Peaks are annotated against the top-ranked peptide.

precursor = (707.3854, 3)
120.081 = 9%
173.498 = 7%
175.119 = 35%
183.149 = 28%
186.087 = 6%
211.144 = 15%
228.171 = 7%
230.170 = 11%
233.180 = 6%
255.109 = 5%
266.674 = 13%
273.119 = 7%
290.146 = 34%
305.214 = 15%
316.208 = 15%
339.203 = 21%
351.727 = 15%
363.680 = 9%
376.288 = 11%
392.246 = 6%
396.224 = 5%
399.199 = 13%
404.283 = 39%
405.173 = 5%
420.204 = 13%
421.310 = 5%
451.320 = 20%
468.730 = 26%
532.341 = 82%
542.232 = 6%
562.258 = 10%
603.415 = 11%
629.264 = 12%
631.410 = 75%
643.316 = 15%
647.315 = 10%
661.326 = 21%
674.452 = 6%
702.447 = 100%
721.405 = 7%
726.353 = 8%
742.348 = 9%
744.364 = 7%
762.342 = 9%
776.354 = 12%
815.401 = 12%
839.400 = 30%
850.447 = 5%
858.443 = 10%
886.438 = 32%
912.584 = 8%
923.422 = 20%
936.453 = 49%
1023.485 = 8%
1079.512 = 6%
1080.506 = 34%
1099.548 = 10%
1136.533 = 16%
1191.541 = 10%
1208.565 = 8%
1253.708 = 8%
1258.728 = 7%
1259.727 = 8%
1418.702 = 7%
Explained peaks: y1 175.12; y2 290.15; y3 405.17; y4 542.23; y5 629.26; y6 742.35; y7 839.40; y7++ 420.20; y8 936.45; y8++ 468.73; y9 1023.49; y10 1080.51; y11 1208.57; y12++ 661.33; y13 1418.70; b1 404.28; b2 532.34; b3 631.41; b4 702.45; b6 912.58; y2-NH3 273.12; y11-NH3 1191.54; a1 376.29; a3 603.42; a4 674.45; int. PL-CO 183.15; int. QG 186.09; int. PL 211.14; int. PLQ 339.20; int. QVAP 396.22; int. PPLSHD 647.32; whole tag 305.21
Plausible peptides:
1) [+304.2071]-VQVAPLQGSPPLSHDDR (0.99)
Monoisotopic mass: 2119.1347 Da
Intensity explained: 68%
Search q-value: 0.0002
Neutral mass: 2119.134 Da
Order taken from the database: none

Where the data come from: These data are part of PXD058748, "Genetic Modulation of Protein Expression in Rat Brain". Organism(s): Rattus norvegicus. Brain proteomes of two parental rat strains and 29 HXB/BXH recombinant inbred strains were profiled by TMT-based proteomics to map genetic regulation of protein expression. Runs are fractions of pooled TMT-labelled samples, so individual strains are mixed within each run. Proteolytic enzyme: trypsin. MS instrument: Orbitrap Fusion | fragmentation: HCD.